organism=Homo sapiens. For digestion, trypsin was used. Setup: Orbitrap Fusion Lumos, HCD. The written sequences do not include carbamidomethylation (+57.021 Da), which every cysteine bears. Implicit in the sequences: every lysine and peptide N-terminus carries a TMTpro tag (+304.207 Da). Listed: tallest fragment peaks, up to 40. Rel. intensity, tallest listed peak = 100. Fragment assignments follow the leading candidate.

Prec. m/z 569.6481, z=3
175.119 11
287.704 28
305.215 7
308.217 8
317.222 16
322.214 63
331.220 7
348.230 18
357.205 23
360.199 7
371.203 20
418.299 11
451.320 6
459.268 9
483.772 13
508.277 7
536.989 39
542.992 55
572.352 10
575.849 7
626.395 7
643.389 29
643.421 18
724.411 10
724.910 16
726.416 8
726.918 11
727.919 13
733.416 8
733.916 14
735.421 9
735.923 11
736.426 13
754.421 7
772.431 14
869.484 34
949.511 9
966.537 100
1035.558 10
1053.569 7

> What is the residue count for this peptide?
12 amino acid residues.

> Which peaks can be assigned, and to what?
175.12  y1 +R
360.20  y3 +QG
459.27  y4 +V
572.35  y5 +L
643.39  y6 +A
772.43  y7 +E
869.48  y8 +P
966.54  y9 +P
483.77  y9²⁺
418.30  b1 +L
287.70  b2²⁺ +R
371.20  b3²⁺ +S(ph)
754.42  y7-H2O
949.51  y9-NH3
1035.56  y10-H3PO4
643.42  b3-H3PO4
322.21  b3-H3PO4²⁺
575.85  b8-H3PO4²⁺
536.99  p-H3PO4³⁺
508.28  int PPEAL
305.22  cleaved tag

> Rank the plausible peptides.
LRS(ph)PPEALVQGR
Confidence: 99%